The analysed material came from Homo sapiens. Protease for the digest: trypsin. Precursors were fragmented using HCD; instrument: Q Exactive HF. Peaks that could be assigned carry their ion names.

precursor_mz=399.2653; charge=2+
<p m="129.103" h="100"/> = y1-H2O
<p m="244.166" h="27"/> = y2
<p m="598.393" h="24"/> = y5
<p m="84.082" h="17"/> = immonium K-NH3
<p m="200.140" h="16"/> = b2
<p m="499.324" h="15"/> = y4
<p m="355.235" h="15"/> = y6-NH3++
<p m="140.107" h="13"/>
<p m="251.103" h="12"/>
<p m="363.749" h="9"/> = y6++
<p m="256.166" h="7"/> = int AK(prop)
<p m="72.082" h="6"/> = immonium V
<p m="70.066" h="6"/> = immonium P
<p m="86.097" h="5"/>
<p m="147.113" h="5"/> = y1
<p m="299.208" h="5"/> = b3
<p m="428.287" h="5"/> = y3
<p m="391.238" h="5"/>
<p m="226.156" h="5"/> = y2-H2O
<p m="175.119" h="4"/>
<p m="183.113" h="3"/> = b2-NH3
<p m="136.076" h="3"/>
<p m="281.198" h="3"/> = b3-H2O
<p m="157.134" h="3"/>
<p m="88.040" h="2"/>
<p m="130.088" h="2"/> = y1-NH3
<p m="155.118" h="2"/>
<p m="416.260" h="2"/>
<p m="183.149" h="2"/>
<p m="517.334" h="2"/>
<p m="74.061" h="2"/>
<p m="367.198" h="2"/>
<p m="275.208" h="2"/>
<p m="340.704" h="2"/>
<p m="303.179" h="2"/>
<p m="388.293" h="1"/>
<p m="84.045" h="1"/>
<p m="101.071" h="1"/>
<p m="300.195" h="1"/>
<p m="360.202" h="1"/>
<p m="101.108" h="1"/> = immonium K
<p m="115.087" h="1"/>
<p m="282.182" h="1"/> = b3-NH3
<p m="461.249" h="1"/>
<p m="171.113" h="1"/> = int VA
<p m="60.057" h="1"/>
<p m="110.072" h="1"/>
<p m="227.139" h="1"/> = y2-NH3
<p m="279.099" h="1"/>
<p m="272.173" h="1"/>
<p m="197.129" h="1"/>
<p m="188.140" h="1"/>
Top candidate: AKVAK(prop)PK
Estimated confidence: 0.90
Formula: C37H68N10O9; Calculated monoisotopic mass: 796.5171 Da; Precursor error: -1.3 ppm; Explained intensity: 77%; Bonds covered: 6 of 6; From protein: Histone H1.2 (H1-2, P16403); Position in protein: 177-183; Organism: Homo sapiens; Neutral mass: 796.516 Da; Order not shown by the fragments: none